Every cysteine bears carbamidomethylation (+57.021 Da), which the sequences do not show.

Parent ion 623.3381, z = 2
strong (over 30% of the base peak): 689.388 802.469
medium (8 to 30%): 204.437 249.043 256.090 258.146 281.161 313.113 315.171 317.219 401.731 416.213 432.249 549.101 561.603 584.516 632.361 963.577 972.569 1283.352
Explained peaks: y_3 +GLK = 317.22 | y_4 +D = 432.25 | y_5 +K[+72.0211] = 632.36 | y_6 +G = 689.39 | y_7 +L = 802.47 | y_7²⁺ = 401.73 | y_9 +GI = 972.57 | b_3-H2O = 256.09 | b_4-H2O = 313.11 | internal GK[+72.0211] = 258.15
What it could be: {"GESGILGK[+72.0211]DGLK": 0.90}
Formula: C53H92N14O20
Calculated monoisotopic mass: 1244.6612 Da
Precursor error: +0.3 ppm
Bond coverage: 6 of 11
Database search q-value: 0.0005
Species: Homo sapiens
Measured neutral mass: 1244.662 Da

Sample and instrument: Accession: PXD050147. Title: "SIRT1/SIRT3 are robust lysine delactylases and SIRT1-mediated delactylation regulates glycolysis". The sample comes from Homo sapiens. Sample conditions: strain: HepG2; material: cells; health: hepatoblastoma; genotype: wild type; extract: lysine lactylation peptide enrichment (pan anti-Kla). Protein cleavage by trypsin. The instrument in this experiment was Q Exactive HF; ions were fragmented by HCD.